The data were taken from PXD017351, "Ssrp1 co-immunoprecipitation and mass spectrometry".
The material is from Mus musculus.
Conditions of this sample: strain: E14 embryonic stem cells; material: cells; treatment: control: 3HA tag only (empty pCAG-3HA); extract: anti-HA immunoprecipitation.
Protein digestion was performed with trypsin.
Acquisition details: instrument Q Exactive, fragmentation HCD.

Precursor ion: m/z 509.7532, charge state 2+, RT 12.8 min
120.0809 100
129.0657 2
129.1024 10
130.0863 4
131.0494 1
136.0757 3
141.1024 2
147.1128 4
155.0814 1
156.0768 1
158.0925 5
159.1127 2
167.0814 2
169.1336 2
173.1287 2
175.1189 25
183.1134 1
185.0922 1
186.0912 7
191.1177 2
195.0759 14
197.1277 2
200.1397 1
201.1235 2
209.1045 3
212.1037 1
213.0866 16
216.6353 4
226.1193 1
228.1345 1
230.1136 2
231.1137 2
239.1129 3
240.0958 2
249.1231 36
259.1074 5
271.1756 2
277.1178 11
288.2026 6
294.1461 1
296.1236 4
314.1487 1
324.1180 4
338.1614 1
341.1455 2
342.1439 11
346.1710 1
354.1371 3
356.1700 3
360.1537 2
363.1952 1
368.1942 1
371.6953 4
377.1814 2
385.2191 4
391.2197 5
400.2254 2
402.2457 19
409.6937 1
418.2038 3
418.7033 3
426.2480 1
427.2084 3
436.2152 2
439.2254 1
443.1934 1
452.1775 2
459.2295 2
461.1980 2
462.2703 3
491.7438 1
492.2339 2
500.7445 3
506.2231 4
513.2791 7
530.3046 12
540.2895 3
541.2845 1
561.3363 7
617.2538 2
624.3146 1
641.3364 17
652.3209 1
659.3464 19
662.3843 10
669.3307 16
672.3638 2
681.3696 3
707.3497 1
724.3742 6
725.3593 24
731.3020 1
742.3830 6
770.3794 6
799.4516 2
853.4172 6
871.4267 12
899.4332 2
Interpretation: (ac)-GLM(ox)GEANIR
Match probability: 0.65
Alternative assignments: (ac)-GLM(ox)EGANIR 0.20
Observed mass: 1017.492 Da
Identified fragments for the leading candidate: 175.12: y1, 288.20: y2, 402.25: y3, 659.35: y6, 617.25: b6, 731.30: b7, 158.09: y1-NH3, 271.18: y2-NH3, 385.22: y3-NH3, 641.34: y6-H2O, 742.38: y7-CH4SO, 342.14: b3-H2O, 500.74: precursor-H2O^2